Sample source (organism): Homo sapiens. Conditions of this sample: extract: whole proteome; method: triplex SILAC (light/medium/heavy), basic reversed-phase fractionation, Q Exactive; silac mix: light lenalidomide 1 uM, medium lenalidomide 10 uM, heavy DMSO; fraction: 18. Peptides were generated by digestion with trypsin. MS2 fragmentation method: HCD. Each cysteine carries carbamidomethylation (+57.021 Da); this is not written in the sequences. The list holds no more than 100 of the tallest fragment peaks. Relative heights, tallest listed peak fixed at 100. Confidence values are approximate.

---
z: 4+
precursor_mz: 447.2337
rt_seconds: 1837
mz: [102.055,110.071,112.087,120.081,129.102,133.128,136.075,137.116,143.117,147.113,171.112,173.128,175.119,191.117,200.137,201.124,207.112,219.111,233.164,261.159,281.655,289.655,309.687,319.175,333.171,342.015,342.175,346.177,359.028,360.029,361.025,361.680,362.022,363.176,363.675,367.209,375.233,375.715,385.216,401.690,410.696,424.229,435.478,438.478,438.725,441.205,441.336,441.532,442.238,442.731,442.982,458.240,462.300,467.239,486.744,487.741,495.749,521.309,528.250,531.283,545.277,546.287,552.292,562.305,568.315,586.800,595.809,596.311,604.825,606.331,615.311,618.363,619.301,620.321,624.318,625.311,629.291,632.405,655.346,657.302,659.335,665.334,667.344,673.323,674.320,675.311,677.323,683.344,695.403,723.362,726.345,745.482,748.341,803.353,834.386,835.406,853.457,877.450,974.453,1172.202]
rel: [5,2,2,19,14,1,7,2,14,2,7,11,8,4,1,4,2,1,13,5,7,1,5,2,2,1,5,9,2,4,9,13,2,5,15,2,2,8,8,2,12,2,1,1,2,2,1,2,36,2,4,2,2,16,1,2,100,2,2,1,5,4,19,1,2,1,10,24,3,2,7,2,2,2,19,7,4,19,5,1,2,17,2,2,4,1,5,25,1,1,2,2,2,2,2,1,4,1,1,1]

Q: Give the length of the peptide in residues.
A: 17 residues.

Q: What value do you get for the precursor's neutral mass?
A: The calculation (m/z − 1.00728) × 4 returns 1784.906 Da.

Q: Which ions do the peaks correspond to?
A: 175.12: y1 +R; 562.31: y5; 281.66: y5²⁺; 346.18: y6²⁺ +E; 410.70: y7²⁺ +E; 467.24: y8²⁺ +L; 495.75: y9²⁺ +G; 552.29: y10²⁺ +L; 595.81: y11²⁺ +S; 624.32: y12²⁺ +G; 385.22: b3 +RVE; 442.24: b4 +G; 596.31: b6 +PG; 683.34: b7 +S; 342.18: b7²⁺; 853.46: b9 +LG; 458.24: y4-NH3; 545.28: y5-NH3; 674.32: y6-NH3; 803.35: y7-NH3; 401.69: y7-H2O²⁺; 486.74: y9-H2O²⁺; 586.80: y11-H2O²⁺; 615.31: y12-H2O²⁺; 120.08: b2-NH3²⁺; 367.21: b3-H2O; 424.23: b4-H2O; 289.66: b6-H2O²⁺; 665.33: b7-H2O; 333.17: b7-H2O²⁺; 568.32: a6; 655.35: a7; 442.73: precursor-H2O⁴⁺; 442.98: precursor-NH3⁴⁺; 143.12: int(LG-CO); 171.11: int(LG); 173.13: int(SL-CO); 201.12: int(SL); 102.06: immonium E; 112.09: immonium R-NH3

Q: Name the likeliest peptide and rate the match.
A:
  RVEGPGSLGLEESGSRR (confident)

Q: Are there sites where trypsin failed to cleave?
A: After R1 and R16; 2 in total.